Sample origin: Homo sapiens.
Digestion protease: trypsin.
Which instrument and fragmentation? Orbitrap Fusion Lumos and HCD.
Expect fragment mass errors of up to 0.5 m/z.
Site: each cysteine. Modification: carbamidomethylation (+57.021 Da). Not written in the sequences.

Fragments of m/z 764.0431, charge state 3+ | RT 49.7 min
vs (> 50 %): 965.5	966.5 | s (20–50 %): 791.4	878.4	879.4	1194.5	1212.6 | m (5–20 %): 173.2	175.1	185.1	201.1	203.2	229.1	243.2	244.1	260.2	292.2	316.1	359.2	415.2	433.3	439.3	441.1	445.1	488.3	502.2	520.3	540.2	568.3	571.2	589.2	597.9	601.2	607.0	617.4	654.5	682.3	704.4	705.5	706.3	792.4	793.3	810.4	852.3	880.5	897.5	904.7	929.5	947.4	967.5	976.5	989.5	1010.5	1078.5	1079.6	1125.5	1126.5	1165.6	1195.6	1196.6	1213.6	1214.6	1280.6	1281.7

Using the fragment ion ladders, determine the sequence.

Precursor m/z 764.0431, charge 3+, neutral mass 2289.107 Da.

Series: y; read from: C-terminus; start: water plus a proton (19.018):
y2 260.2: +241.2 = a mass that would fit K/Q + L/I
y3 359.2: +99.0 = V
y4 488.3: +129.1 = E
y5 617.4: +129.1 = E
y6 704.4: +87.0 = S
y7 791.4: +87.0 = S
y8 878.4: +87.0 = S
y9 965.5: +87.1 = S
y10 1078.5: +113.0 = L/I
y11 1165.6: +87.1 = S
y12 1280.6: +115.0 = D
From the last y ion to the whole peptide (MH+): 1009.5 = an open gap

In the b series, reading runs from the N-terminus and begins at a proton (1.007):
b2 292.2: +291.2 = a mass that would fit C(+57.02) + M, or K/Q + Y
b3 439.3: +147.1 = F
b4 568.3: +129.0 = E
b5 682.3: +114.0 = N
b6 810.4: +128.1 = K/Q
b7 897.5: +87.1 = S
b8 1010.5: +113.0 = L/I
b9 1125.5: +115.0 = D
b10 1212.6: +87.1 = S

Combined: <gap 291.2>FEN(K/Q)SLDSLSSSSEEV<gap 241.2>. These steps give only the mass of each gap. Read L as L or I.

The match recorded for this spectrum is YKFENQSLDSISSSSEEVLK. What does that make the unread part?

YK accounts for the 291.2 gap (calc. 291.158).
LK accounts for the 241.2 gap (calc. 241.179).
Whole peptide: calculated 2289.101 Da, measured 2289.107.

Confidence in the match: 99%
Marked peaks: 243.2 (y2-NH3); 260.2 (y2); 292.2 (b2); 359.2 (y3); 439.3 (b3); 488.3 (y4); 568.3 (b4); 597.9 (b10-H2O++); 607.0 (b10++); 617.4 (y5); 682.3 (b5); 704.4 (y6); 705.5 (y6 13C); 791.4 (y7); 810.4 (b6); 878.4 (y8); 897.5 (b7); 947.4 (y9-H2O); 965.5 (y9); 1010.5 (b8); 1078.5 (y10); 1125.5 (b9); 1126.5 (b9 13C); 1165.6 (y11); 1194.5 (b10-H2O); 1195.6 (b10-H2O 13C); 1212.6 (b10); 1213.6 (b10 13C); 1280.6 (y12); 1281.7 (y12 13C)